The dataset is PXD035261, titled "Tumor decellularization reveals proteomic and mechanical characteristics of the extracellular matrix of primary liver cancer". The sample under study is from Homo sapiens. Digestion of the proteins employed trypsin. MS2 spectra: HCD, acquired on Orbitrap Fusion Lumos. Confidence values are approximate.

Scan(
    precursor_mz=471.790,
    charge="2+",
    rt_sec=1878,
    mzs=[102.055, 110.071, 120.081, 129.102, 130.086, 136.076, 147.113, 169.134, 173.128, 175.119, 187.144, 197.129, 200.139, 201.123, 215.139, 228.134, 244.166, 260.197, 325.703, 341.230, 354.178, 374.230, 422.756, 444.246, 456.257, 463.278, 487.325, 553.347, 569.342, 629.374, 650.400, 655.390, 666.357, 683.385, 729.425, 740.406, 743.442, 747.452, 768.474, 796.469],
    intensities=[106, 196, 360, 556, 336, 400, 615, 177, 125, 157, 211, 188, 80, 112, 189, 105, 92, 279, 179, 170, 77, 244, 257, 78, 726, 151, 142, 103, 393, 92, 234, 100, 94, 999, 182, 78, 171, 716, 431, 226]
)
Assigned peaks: y(1) 147.113; y(2) 260.197; y(4) 487.325; y(4)++ 244.166; b(3) 341.230; b(4) 456.257; b(5) 569.342; b(6) 683.385; b(7) 796.469; y(1)-H2O 129.102; y(1)-NH3 130.086; b(6)-NH3 666.357; a(6) 655.390; a(7) 768.474; p-NH3++ 463.278; int. LN-CO 200.139; int. LN 228.134
ID: RALDLNLK
ID confidence: almost certain
Next best: none found
Modifications: none
Molecular formula: C41H75N13O12
Calculated mass: 941.5658 Da
Bond coverage: 5 of 7
Protein match: Cytochrome b-c1 complex subunit 7 (UQCRB, P14927)
Residues: 65-72
Observed mass: 941.565 Da